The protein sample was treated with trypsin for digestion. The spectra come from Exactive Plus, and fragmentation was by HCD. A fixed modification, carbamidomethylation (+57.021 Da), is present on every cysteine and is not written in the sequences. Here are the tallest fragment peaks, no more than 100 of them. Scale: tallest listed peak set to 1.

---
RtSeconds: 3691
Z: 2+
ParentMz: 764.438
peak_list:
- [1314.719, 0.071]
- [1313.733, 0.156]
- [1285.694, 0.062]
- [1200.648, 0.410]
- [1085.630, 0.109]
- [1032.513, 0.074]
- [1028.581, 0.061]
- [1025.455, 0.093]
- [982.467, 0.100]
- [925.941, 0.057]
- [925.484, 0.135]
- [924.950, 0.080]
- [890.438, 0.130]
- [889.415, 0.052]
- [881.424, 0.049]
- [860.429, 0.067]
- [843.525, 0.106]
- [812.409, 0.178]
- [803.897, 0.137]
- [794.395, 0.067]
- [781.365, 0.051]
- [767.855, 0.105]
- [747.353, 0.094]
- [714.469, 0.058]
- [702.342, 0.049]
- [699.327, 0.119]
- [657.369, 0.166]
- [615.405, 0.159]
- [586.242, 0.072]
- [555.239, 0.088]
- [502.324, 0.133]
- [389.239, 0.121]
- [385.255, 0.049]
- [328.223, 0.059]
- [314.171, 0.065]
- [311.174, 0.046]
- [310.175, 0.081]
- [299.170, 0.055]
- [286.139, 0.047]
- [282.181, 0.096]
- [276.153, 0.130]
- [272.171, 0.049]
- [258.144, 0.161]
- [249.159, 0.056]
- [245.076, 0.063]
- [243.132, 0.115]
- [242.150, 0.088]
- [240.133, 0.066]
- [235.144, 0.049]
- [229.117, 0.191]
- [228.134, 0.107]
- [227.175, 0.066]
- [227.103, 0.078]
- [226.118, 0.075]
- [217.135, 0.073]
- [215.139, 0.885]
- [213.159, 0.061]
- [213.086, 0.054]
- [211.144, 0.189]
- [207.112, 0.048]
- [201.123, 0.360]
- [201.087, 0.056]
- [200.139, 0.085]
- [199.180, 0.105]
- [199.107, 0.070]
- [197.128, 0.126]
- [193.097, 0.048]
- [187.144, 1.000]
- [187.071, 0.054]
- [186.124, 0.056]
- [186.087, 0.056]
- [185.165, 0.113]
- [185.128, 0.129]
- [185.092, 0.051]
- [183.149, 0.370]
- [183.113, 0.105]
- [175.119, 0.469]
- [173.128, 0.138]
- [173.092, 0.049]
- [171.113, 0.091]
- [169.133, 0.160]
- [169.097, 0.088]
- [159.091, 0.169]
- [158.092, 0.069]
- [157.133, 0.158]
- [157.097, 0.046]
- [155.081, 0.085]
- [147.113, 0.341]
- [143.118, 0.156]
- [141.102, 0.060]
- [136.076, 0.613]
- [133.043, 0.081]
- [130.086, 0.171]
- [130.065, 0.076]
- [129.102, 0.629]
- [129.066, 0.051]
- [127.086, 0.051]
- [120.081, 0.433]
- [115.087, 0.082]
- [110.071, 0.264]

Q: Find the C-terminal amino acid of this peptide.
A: Lysine [K].

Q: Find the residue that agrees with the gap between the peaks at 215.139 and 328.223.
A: The distance between the peaks is 113.084, which fits the residue mass of leucine or isoleucine (L/I), 113.084.

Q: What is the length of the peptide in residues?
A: Residue count: 14.

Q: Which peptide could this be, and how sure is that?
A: {"TLLDGGQEVLLIEK": "near certain"}

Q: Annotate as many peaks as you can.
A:
129.102	y1-H2O
130.086	y1-NH3
147.113	y1
187.144	a2
197.128	b2-H2O
215.139	b2
258.144	y2-H2O
276.153	y2
286.139	LDG internal
328.223	b3
389.239	y3
502.324	y4
615.405	y5
657.369	y12++
714.469	y6
843.525	y7
1085.630	y10
1200.648	y11
1313.733	y12